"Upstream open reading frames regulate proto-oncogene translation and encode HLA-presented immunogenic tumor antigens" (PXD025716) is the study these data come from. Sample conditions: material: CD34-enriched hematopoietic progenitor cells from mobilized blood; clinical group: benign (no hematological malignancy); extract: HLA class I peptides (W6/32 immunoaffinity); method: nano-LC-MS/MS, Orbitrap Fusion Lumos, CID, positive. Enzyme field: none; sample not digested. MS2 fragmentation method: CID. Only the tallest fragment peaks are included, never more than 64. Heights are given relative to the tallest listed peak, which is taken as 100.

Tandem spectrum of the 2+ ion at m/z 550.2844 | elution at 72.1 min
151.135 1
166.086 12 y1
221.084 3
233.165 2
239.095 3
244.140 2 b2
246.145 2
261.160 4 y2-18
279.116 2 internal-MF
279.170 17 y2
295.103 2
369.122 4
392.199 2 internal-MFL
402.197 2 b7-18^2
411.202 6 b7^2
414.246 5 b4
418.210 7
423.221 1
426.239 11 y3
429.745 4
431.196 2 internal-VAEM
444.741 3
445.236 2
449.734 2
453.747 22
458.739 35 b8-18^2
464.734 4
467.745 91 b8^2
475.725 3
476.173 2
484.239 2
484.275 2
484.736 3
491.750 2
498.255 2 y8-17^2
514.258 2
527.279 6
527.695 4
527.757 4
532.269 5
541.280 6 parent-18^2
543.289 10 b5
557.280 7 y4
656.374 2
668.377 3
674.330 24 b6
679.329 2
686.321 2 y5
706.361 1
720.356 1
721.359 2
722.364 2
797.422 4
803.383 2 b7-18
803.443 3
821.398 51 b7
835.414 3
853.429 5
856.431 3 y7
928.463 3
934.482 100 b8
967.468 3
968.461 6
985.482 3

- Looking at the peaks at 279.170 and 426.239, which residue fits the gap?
  Observed 147.069, residue mass 147.068, matched to phenylalanine (F).

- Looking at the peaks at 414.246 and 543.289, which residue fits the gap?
  That is a gap of 129.043, so it matches glutamate (E) (residue mass 129.043).

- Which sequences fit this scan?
  1. SRVAEMFLF (secure)

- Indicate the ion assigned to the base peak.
  Assignment for m/z 934.482: b8, i.e. the first 8 residues (SRVAEMFL), charge 1+.

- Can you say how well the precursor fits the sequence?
  The mass error is +0.9 ppm, as the calculated m/z is 550.2839.

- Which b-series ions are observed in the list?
  b2, b4, b5, b6, b7 and b8.

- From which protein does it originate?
  Trimethylguanosine synthase (TGS1, Q96RS0), residues 7 to 15.